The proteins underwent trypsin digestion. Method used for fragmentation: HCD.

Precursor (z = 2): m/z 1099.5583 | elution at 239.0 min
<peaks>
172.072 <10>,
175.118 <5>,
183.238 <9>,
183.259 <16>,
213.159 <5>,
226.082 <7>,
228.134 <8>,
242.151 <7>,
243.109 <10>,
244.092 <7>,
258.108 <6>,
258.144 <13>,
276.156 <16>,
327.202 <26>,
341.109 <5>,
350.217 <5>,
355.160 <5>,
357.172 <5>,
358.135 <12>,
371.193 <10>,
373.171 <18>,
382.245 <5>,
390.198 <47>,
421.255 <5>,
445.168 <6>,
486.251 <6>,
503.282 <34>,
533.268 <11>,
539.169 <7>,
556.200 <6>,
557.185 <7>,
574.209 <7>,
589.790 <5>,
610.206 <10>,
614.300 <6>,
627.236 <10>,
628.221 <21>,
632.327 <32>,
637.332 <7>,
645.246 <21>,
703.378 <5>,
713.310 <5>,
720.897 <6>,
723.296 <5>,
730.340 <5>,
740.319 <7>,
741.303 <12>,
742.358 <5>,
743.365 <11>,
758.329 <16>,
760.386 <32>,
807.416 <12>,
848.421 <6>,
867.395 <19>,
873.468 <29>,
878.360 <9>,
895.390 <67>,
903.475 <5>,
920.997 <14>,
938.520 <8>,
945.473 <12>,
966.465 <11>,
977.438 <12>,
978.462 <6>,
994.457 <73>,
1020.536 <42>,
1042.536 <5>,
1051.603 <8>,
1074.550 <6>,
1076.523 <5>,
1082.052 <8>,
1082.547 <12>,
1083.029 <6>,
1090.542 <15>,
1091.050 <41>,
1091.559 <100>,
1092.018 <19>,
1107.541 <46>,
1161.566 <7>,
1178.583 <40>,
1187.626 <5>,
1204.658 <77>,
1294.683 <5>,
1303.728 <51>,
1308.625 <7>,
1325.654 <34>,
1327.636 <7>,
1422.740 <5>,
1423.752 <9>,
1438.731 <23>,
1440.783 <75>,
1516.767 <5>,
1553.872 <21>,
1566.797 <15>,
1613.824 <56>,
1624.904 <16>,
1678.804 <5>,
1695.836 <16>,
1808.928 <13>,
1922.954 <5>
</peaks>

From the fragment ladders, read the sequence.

Neutral mass 2197.102 Da (precursor m/z 1099.5583, 2+).

Start at 19.018 (water plus a proton) and follow the y series from the C-terminus:
y2 276.156: +257.138 = maybe E + K, or R + T; order not shown
y3 390.198: +114.042 = N
y4 503.282: +113.084 = L/I
y5 632.327: +129.045 = E
y6 760.386: +128.059 = Q
y7 873.468: +113.082 = L/I
y8 1020.536: +147.068 = F
y10 1204.658: +184.122 = maybe A + L/I; order not shown
y11 1303.728: +99.070 = V
y12 1440.783: +137.055 = H
y13 1553.872: +113.089 = L/I
y14 1624.904: +71.032 = A
Remaining mass between the last y ion and MH+: 573.21 = an unread stretch

b series, N-terminal end first, starting from the mass of a proton (1.007):
b2 172.072: +171.065 = maybe G + N; order not shown
b3 243.109: +71.037 = A
b4 358.135: +115.026 = D
b5 445.168: +87.033 = S
b6 574.209: +129.041 = E
b7 645.246: +71.037 = A
b8 758.329: +113.083 = L/I
b9 895.390: +137.061 = H
b10 994.457: +99.067 = V
b11 1107.541: +113.084 = L/I
b12 1178.583: +71.042 = A
b13 1325.654: +147.071 = F
b14 1438.731: +113.077 = L/I
b15 1566.797: +128.066 = Q
b16 1695.836: +129.039 = E
b17 1808.928: +113.092 = L/I
b18 1922.954: +114.026 = N
Delta (MH+ - H2O - last b): 257.14 = maybe E + K, or R + T; order not shown

These singly charged ions give only part of the sequence: <171.065>ADSEALHVLAFLQELN<257.138>. L = Leu or Ile.

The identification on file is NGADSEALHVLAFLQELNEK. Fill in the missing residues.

NG accounts for the 171.065 gap (calc. 171.064).
EK accounts for the 257.138 gap (calc. 257.138).
Peptide mass: 2197.102 Da (calculated).

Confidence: 0.99
Assignments: 172.07 (b2), 213.16 (VL internal), 226.08 (b3-NH3), 228.13 (LN internal), 242.15 (LQ internal), 243.11 (b3), 244.09 (NE internal), 258.11 (QE internal), 258.14 (y2-H2O), 276.16 (y2), 341.11 (b4-NH3), 350.22 (LHV internal), 358.14 (b4), 371.19 (LQE internal), 373.17 (y3-NH3), 390.20 (y3), 421.26 (ALHV internal), 445.17 (b5), 486.25 (y4-NH3), 503.28 (y4), 556.20 (b6-H2O), 557.19 (b6-NH3), 574.21 (b6), 589.79 (b12++), 627.24 (b7-H2O), 628.22 (b7-NH3), 632.33 (y5), 645.25 (b7), 720.90 (y12++), 730.34 (a8), 740.32 (b8-H2O), 741.30 (b8-NH3), 743.37 (y6-NH3), 758.33 (b8), 760.39 (y6), 848.42 (b16++), 867.40 (a9), 873.47 (y7), 878.36 (b9-NH3), 895.39 (b9), 921.00 (y16++), 966.47 (a10), 977.44 (b10-NH3), 994.46 (b10), 1020.54 (y8), 1042.54 (y19++), 1074.55 (y9-NH3), 1090.54 (prec-H2O++), 1091.05 (prec-NH3++), 1091.56 (prec-NH3++ M+1), 1107.54 (b11), 1161.57 (b12-NH3), 1178.58 (b12), 1187.63 (y10-NH3), 1204.66 (y10), 1303.73 (y11), 1308.63 (b13-NH3), 1325.65 (b13), 1423.75 (y12-NH3), 1438.73 (b14), 1440.78 (y12), 1553.87 (y13), 1566.80 (b15), 1624.90 (y14), 1678.80 (b16-NH3), 1695.84 (b16), 1808.93 (b17), 1922.95 (b18)